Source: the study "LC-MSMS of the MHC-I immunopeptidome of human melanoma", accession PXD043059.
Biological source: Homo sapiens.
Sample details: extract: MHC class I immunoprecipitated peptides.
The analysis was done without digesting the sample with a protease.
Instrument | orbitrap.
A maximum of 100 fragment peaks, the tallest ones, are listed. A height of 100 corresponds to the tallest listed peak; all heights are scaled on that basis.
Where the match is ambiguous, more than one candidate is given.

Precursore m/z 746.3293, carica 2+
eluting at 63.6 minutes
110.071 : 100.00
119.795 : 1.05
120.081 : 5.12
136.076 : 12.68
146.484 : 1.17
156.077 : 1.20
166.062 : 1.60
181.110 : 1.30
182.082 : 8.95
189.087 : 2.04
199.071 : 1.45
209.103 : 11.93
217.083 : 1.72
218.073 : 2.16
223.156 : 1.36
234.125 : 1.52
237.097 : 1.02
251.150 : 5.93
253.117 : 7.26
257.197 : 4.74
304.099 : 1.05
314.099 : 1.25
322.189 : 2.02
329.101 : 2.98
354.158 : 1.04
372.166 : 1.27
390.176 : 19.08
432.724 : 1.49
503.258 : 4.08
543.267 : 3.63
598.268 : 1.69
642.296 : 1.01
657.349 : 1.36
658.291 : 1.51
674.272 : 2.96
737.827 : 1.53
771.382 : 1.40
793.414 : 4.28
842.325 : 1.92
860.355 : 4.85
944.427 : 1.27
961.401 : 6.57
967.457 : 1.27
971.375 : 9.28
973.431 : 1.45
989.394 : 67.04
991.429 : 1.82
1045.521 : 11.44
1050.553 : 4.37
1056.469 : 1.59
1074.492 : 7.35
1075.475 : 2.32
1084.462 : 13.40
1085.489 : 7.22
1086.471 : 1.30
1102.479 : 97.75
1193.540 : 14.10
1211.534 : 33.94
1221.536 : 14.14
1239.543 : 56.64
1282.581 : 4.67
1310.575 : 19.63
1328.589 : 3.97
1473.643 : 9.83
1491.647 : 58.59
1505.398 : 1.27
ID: ESDDARWEIHAY
Reliability: very high
Monoisotopic mass: 1490.6426 Da
Bonds covered: 8 of 11
Species: Homo sapiens
Neutral mass: 1490.644 Da
Order taken from the database: E1-S2, A5-R6
Fragment assignments: 110.071 = imm H | 136.076 = imm Y | 182.082 = y_1 | 189.087 = a_2 | 199.071 = b_2-18 | 209.103 = internal HA | 217.083 = b_2 | 223.156 = internal IH-28 | 251.150 = internal IH | 253.117 = y_2 | 314.099 = b_3-18 | 322.189 = internal IHA | 372.166 = y_3-18 | 390.176 = y_3 | 503.258 = y_4 | 543.267 = internal ARWE | 674.272 = b_6 | 860.355 = b_7 | 961.401 = a_8 | 971.375 = b_8-18 | 989.394 = b_8 | 1045.521 = y_8 | 1084.462 = b_9-18 | 1102.479 = b_9 | 1221.536 = b_10-18 | 1239.543 = b_10 | 1282.581 = a_11 | 1310.575 = b_11 | 1491.647 = prec